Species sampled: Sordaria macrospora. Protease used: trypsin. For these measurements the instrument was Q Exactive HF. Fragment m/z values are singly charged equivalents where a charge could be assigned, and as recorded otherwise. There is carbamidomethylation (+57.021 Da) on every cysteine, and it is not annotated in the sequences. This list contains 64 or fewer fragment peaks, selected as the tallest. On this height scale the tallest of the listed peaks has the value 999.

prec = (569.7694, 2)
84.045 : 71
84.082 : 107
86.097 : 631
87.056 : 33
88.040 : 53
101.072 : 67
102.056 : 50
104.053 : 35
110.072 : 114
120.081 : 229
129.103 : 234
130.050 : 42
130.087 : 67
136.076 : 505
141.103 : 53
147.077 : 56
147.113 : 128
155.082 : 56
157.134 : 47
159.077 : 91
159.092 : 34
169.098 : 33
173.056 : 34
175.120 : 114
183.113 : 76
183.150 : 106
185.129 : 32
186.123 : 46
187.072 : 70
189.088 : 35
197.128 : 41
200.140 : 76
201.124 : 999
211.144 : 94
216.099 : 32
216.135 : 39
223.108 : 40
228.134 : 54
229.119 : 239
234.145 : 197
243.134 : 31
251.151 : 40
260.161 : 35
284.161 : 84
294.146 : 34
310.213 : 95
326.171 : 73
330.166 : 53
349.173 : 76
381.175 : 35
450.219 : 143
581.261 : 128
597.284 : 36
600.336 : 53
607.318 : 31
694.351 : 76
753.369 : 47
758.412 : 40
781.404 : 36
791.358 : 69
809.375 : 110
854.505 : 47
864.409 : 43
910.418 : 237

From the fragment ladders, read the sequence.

The precursor m/z of 569.7694 at charge 2+ translates to a neutral mass of 1137.524 Da.

The y ladder begins at 19.018 (water plus a proton) and is read from the C-terminus:
y1 147.113: +128.095 = K
y2 234.145: +87.032 = S
y3 349.173: +115.028 = D
y4 450.219: +101.046 = T
y5 581.261: +131.042 = M
y6 694.351: +113.090 = L/I
y7 809.375: +115.024 = a gap consistent with D
y8 910.418: +101.043 = T
From the last y ion to the whole peptide (MH+): 228.11 = a mass that would fit D + L/I, or E + V

b ions in order from the N-terminus, measured from a proton (1.007):
b2 229.119: +228.112 = a mass that would fit D + L/I, or E + V, or M + P
b3 330.166: +101.047 = T

Putting the steps together: [228.112 Da]T[115.024 Da]LMTDSK. This is not a full sequence. L is written for L/I.

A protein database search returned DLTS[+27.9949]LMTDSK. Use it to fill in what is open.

228.112 = DL (calculated 228.111)
115.024 = S[+27.9949] (calculated 115.027)
Whole peptide: calculated 1137.522 Da, measured 1137.524.

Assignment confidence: highly likely, 90%
Interpreted peaks: 84.082 imm K-NH3 | 86.097 imm L/I | 88.040 a1 | 104.053 imm M | 129.103 y1-H2O | 130.087 y1-NH3 | 147.113 y1 | 201.124 a2 | 216.135 y2-H2O | 229.119 b2 | 234.145 y2 | 330.166 b3 | 349.173 y3 | 450.219 y4 | 581.261 y5 | 694.351 y6 | 791.358 y7-H2O | 809.375 y7 | 910.418 y8